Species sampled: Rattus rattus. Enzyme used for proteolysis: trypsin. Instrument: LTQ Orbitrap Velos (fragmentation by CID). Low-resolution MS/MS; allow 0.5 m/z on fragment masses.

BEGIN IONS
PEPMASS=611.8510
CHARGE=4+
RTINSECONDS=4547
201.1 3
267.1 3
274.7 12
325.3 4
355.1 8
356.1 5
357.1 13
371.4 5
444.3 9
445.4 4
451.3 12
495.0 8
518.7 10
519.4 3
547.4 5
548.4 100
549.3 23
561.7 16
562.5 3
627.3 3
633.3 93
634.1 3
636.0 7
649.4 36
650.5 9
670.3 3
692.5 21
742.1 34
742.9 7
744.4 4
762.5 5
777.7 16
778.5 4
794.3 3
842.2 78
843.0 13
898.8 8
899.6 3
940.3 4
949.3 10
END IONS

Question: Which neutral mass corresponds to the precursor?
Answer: A neutral mass of 2443.375 Da follows from (m/z − 1.00728) × 4.

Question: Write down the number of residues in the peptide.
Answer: Its length is 17 residues.

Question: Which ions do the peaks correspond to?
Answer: y1 +K[iTRAQ8plex] (451.3), y2 +P (548.4), y2²⁺ (274.7), y3 +T (649.4), y3²⁺ (325.3), y4 +I (762.5), b4²⁺ (371.4), b9²⁺ (636.0), b10²⁺ +L (692.5), b11²⁺ +V (742.1), b12²⁺ +A (777.7), b13²⁺ +E (842.2), b14²⁺ +I (898.8), b15²⁺ +T (949.3), y4-H2O (744.4), y2 isotope (549.3), y3 isotope (650.5)

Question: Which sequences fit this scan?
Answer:
- [iTRAQ8plex]-GLEHVTVDDLVAEITPK[iTRAQ8plex] | high, 99%